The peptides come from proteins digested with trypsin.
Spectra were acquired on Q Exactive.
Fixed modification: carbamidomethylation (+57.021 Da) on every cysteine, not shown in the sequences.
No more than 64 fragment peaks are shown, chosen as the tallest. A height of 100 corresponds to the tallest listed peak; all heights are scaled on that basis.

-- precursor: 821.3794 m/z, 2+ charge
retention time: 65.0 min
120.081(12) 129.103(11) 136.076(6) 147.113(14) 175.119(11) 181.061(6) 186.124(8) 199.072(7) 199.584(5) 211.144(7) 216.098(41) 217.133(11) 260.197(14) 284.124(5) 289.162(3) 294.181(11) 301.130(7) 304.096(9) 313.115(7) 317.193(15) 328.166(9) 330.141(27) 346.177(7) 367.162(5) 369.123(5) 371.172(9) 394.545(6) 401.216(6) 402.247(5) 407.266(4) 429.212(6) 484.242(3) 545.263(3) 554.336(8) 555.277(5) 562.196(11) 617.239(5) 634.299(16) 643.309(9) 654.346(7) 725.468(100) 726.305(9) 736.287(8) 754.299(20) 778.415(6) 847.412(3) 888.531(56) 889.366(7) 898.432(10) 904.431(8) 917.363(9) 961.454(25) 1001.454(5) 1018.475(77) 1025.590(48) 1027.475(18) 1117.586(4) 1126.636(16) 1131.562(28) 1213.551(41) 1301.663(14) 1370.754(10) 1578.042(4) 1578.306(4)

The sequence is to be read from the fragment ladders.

The precursor m/z of 821.3794 at charge 2+ translates to a neutral mass of 1640.744 Da.

We read the y series from the C-terminus, starting from water plus a proton (19.018):
y1 147.113: +128.095 = K
y2 294.181: +147.068 = F
y3 407.266: +113.085 = L/I
y4 554.336: +147.070 = F
y(n) 898.432: +344.096 = an unassigned stretch
y(n) 1027.475: +129.043 = E
y(n) 1213.551: +186.076 = W
Gap between the last y ion and the whole peptide (MH+): 428.20 = an unassigned stretch

In the b series, reading runs from the N-terminus and begins at a proton (1.007):
b2 216.098: +215.091 = a gap that could be N + T, or Q + S
b3 330.141: +114.043 = N
b4 429.212: +99.071 = V

Partial sequence: <215.091>NVWE<344.096>FLFK. L stands for leucine or isoleucine, which have the same mass.

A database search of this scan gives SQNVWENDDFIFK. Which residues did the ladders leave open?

215.091 = SQ (calculated 215.091)
344.096 = NDD (calculated 344.097)
The peptide's calculated mass is 1640.747 Da.

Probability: 0.99
What each peak is:
216.098  b(2)
1213.551  y(9)
330.141  b(3)
1027.475  y(8)
147.113  y(1)
120.081  imm(F)
294.181  y(2)
129.103  y(1)-H2O
898.432  y(7)
554.336  y(4)
313.115  b(3)-NH3
199.072  b(2)-NH3
401.216  a(4)
429.212  b(4)
407.266  y(3)